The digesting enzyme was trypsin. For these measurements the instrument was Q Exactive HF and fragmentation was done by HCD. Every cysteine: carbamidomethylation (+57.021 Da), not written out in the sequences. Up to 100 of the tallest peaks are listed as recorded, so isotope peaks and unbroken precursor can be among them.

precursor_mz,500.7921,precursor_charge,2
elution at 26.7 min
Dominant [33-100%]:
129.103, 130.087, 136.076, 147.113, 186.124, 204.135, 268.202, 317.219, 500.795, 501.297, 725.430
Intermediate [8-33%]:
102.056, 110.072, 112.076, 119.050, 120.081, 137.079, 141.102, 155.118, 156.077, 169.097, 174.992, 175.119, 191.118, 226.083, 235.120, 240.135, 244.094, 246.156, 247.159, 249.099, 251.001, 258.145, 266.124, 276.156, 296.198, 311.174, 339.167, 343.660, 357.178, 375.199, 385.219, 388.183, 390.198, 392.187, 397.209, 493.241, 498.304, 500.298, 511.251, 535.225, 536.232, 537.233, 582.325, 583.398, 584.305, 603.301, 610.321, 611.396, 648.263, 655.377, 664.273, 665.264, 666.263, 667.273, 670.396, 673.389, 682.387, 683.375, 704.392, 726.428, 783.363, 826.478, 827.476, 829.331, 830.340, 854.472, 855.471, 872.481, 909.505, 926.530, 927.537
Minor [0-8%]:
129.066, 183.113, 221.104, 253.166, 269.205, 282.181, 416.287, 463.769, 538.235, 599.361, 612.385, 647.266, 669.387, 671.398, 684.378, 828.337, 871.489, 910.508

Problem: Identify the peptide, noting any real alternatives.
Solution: LRDIINEK
Confidence: near certain

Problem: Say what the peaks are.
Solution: 500.80 is prec++, 129.10 is y1-H2O, 130.09 is y1-NH3, 725.43 is b6, 147.11 is y1, 501.30 is prec++ isotope, 826.48 is a7, 498.30 is b4, 854.47 is b7, 258.15 is y2-H2O, 385.22 is b3, 102.06 is imm E, 726.43 is b6 isotope, 827.48 is a7 isotope, 276.16 is y2, 855.47 is b7 isotope, 390.20 is y3, 253.17 is b2-NH3

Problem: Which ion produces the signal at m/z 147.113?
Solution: That peak, m/z 147.113, is y1: the last residue (K), charge 1+.

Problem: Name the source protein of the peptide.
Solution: Proline racemase (CD630_32370, Q17ZY4), residues 202 to 209.

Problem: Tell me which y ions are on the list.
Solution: y1, y2 and y3.